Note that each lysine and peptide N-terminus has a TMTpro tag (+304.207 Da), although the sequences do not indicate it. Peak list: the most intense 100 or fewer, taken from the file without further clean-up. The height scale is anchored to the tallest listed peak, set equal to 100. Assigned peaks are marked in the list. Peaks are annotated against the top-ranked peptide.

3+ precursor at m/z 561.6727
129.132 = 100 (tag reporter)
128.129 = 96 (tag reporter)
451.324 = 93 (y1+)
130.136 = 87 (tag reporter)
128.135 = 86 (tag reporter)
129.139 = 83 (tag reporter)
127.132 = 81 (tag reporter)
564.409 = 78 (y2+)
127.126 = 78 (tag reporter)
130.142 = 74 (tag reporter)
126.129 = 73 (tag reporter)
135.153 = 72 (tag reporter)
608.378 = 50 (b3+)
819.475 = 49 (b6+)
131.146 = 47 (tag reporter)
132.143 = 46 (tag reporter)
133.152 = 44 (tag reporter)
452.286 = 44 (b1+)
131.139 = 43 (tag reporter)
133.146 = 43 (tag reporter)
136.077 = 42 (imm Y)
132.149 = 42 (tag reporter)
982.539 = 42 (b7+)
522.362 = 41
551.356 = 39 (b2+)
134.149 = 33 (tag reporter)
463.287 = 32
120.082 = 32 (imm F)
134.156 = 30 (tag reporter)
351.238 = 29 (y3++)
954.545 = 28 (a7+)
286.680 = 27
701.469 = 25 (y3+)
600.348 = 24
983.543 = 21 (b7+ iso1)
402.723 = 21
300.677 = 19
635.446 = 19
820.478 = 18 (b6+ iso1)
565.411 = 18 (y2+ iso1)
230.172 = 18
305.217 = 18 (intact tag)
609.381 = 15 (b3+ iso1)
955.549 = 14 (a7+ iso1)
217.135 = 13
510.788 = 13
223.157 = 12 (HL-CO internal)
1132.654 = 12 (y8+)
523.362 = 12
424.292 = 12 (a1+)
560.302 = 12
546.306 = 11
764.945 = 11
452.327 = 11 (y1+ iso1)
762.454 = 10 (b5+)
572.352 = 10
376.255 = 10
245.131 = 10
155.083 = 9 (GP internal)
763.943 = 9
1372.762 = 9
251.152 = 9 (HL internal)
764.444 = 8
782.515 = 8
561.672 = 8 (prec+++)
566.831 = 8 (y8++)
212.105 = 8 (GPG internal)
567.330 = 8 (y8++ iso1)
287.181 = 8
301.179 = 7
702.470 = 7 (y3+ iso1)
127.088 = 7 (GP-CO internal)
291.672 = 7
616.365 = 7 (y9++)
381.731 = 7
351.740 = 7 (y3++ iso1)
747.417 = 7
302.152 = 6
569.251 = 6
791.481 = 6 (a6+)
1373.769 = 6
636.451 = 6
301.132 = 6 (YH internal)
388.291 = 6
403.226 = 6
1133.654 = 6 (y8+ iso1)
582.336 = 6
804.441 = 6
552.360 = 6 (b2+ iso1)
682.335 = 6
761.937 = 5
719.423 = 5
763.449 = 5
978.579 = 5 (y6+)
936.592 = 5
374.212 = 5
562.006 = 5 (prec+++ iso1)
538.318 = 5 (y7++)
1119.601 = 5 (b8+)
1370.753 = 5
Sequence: FVGPGGYHLK
Certainty: high
Runners-up: n/a
Molecular formula: C68[13C]14H125N15[15N]4O18
Matched intensity: 81%
Backbone bonds with an ion: 9 of 9
Source protein: Polyribonucleotide nucleotidyltransferase 1, mitochondrial (Pnpt1, Q8K1R3)
Location: 620-629
Order not fixed by the main ion series: none
Looks chimeric with: ASHFGPFIAK, 3+, precursor 561.67. Ions: b2+ 463.287, y2+ 522.362, b3+ 600.348, y3+ 635.446, b4+ 747.417, y4+ 782.515, b5+ 804.441, y6+ 936.592

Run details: The origin of the sample is Mus musculus. Sample conditions: run type: fraction series; material: neocortex; fraction: basic pH fraction 30. Enzyme: trypsin. Fragment spectra were generated by HCD and measured on Orbitrap Exploris 480.